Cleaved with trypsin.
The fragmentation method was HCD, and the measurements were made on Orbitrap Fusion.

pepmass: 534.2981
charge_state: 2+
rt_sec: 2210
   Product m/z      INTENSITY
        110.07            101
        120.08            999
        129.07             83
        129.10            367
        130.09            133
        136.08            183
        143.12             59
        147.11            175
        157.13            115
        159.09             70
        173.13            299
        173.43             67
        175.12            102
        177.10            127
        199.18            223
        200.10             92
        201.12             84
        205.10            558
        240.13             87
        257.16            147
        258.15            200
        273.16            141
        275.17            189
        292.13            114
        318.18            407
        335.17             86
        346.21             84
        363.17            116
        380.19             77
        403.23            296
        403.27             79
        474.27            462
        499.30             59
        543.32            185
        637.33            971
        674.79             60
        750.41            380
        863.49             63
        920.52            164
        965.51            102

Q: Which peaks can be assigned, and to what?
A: 147.11 = y1+ | 275.17 = y2+ | 346.21 = y3+ | 403.23 = y4+ | 474.27 = y5+ | 637.33 = y6+ | 750.41 = y7+ | 863.49 = y8+ | 920.52 = y9+ | 205.10 = b2+ | 318.18 = b3+ | 129.10 = y1-H2O+ | 130.09 = y1-NH3+ | 257.16 = y2-H2O+ | 258.15 = y2-NH3+ | 177.10 = a2+ | 129.07 = int(AG) | 200.10 = int(AQ) | 292.13 = int(YAG) | 363.17 = int(YAGA) | 120.08 = imm(F) | 136.08 = imm(Y)

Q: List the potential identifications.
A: FGLIYAGAQK, probability 99%

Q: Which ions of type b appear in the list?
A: b2 and b3.

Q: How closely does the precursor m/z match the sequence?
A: The m/z should be 534.2978 in theory, so the error is +0.5 ppm.